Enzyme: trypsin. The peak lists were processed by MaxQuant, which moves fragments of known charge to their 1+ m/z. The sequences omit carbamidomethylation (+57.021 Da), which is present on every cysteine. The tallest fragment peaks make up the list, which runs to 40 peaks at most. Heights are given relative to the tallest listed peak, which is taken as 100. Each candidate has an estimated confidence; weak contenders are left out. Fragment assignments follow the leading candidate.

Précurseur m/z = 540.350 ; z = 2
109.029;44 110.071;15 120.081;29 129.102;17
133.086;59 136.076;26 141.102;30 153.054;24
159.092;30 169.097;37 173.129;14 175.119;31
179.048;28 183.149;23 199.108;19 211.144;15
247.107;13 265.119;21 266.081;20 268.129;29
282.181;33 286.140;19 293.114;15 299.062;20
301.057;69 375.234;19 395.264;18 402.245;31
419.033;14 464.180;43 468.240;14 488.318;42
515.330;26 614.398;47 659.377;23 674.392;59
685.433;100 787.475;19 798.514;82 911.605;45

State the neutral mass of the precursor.
1078.685 Da, from (m/z − 1.00728) × 2.

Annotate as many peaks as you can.
175.119 = y1; 402.245 = y4; 515.330 = y5; 614.398 = y6; 685.433 = y7; 798.514 = y8; 911.605 = y9; 169.097 = b2; 282.181 = b3; 395.264 = b4; 141.102 = a2

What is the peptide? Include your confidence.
{"APLLAVLGVAR": "99%"}

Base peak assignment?
The ion observed at m/z 685.433 is y7. It represents the last 7 residues (AVLGVAR), charge 1+.

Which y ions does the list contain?
y1, y4, y5, y6, y7, y8 and y9.